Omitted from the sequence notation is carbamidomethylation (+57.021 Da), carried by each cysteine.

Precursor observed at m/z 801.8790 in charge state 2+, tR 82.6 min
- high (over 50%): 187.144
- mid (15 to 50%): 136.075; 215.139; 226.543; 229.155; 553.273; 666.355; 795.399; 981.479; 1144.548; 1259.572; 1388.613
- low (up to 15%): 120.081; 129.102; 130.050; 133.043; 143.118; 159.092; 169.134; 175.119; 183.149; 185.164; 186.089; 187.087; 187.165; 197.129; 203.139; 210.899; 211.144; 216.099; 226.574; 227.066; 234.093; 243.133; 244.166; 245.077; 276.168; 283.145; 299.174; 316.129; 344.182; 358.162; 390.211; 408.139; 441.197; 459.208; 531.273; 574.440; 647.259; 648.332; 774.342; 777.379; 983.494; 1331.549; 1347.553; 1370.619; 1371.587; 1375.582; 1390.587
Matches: {"TLEDYWEIYNTR": "99%"}
Mods: none
Molecular formula: C73H103N17O24
Error: +4.5 ppm
From protein: Vitamin B12-dependent ribonucleotide reductase (CBS1_01785, A0ABX5QQ49)
Residues: 123-134
Precursor neutral mass: 1601.743 Da
Order not shown by the fragments: T1-L2
Peaks accounted for:
- 136.08: imm Y
- 159.09: imm W
- 175.12: y1
- 187.14: a2
- 197.13: b2-H2O
- 215.14: b2
- 216.10: internal NT
- 227.07: internal ED-H2O
- 243.13: internal LE
- 245.08: internal ED
- 276.17: y2
- 316.13: internal WE
- 344.18: b3
- 358.16: internal LED
- 390.21: y3
- 408.14: internal EDY
- 441.20: b4-H2O
- 459.21: b4
- 553.27: y4
- 666.36: y5
- 795.40: y6
- 981.48: y7
- 1144.55: y8
- 1259.57: y9
- 1371.59: y10-NH3
- 1388.61: y10

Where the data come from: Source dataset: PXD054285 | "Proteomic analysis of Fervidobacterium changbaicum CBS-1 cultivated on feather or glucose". The sample under study is from Fervidobacterium changbaicum. Sample details: strain: CBS-1; genome: CP026721. enzyme=trypsin. The measurements were made on Orbitrap Exploris 480.